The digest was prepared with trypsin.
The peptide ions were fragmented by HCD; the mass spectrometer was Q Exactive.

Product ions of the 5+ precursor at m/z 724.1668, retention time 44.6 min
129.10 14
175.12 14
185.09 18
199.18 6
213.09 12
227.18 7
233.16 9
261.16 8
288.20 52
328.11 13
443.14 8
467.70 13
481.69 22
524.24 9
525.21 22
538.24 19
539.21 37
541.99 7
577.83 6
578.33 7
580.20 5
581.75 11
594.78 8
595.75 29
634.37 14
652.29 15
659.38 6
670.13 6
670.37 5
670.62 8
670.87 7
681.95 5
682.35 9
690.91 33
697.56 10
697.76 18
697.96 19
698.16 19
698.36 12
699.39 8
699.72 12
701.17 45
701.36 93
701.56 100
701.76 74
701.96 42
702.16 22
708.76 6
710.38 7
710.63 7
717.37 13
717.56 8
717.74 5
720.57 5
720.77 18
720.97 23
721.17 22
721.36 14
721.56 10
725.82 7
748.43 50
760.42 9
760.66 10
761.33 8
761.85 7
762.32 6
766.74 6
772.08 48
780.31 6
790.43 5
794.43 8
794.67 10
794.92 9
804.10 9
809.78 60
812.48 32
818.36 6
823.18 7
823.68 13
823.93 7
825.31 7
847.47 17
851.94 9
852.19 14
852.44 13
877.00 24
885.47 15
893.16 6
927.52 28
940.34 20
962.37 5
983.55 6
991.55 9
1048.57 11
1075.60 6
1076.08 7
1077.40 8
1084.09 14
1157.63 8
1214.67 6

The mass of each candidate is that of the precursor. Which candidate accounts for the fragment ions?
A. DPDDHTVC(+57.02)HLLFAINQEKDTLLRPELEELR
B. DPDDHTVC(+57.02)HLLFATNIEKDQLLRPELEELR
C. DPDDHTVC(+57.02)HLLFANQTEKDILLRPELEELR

Selected: C, DPDDHTVC(+57.02)HLLFANQTEKDILLRPELEELR.

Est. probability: 99%
Ion assignments:
175.12: y1
185.09: a2
199.18: int LL-28
213.09: b2
227.18: int LL
233.16: int LF-28
261.16: int LF
288.20: y2
328.11: b3
443.14: b4
539.21: b9(2+)
541.99: y13(3+)
577.83: y9(2+)
578.33: y9(2+)+i
580.20: b5
595.75: b10(2+)
634.37: y10(2+)
652.29: b11(2+)
659.38: y5
690.91: y11(2+)
699.39: y17(3+)
699.72: y17(3+)+i
701.17: y29(5+)
701.36: y29(5+)+i
701.56: y29(5+)+2i
701.76: y29(5+)+3i
720.57: precursor-18(5+)
720.77: precursor-17(5+)
720.97: precursor-17(5+)+i
721.17: precursor-17(5+)+2i
721.36: precursor-17(5+)+3i
725.82: b12(2+)
748.43: y12(2+)
772.08: y19(3+)
780.31: b7
809.78: y20(3+)
812.48: y13(2+)
818.36: b14(2+)
847.47: y21(3+)
877.00: y14(2+)
885.47: y7
893.16: y22(3+)
927.52: y15(2+)
940.34: b8
991.55: y16(2+)
1048.57: y17(2+)
1077.40: b9
1084.09: y18(2+)
1157.63: y19(2+)